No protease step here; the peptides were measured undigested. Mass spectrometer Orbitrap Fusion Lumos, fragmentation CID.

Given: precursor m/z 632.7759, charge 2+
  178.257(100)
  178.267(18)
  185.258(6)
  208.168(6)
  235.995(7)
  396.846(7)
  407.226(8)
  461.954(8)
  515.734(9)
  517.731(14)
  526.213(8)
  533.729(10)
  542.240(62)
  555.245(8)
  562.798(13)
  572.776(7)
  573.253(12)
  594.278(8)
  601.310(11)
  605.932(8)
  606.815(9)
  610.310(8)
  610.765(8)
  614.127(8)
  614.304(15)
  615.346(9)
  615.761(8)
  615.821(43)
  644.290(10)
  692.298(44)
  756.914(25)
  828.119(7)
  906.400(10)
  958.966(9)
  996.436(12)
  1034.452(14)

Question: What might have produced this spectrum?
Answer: TEQDVASHQSY (firm, 99%)

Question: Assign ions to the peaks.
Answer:
517.731: y9++
533.729: b10-NH3++
542.240: b10++
555.245: b5-H2O
573.253: b5
644.290: b6
692.298: y6
906.400: y8
996.436: b9
1034.452: y9

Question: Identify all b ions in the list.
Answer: b5, b6, b9 and b10.

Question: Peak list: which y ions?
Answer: y6, y8 and y9.

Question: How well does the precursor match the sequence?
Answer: The calculated m/z comes out at 632.7757, for an error of +0.4 ppm.

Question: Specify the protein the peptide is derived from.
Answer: Hematopoietic progenitor cell antigen CD34 (CD34, P28906), residues 276 to 286.